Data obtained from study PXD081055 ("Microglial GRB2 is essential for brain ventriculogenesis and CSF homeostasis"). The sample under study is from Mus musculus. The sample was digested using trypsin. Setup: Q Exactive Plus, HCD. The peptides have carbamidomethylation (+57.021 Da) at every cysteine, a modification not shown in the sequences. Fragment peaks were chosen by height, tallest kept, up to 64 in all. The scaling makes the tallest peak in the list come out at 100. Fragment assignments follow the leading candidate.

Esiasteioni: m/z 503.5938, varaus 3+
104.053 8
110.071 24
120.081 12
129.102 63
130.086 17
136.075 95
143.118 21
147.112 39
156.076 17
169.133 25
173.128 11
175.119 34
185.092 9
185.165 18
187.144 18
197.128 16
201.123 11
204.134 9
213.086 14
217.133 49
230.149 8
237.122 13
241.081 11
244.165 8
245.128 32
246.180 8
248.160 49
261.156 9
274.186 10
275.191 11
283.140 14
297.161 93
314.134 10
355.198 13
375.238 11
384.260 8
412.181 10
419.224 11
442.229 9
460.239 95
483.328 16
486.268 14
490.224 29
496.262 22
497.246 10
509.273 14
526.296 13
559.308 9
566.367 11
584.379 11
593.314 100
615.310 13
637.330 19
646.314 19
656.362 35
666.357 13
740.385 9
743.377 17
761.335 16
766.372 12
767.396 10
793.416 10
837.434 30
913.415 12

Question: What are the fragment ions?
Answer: y1-H2O 129.102, y1-NH3 130.086, y1 147.112, a2 169.133, b2 197.128, y2-H2O 230.149, y2 248.160, internal-PGQ 283.140, internal-ESP 314.134, b4 355.198, internal-PGQE 412.181, y4-H2O 442.229, y4 460.239, b6 509.273, y5 559.308, b7 637.330, y6 656.362, b8 766.372

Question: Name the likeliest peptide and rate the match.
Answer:
1. VPSAPGQESPVPDTK [near certain, 99%]

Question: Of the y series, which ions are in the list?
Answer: y1, y2, y4, y5 and y6.

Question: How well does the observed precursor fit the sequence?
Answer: Since the calculated m/z is 503.5912, the error works out to +5.1 ppm.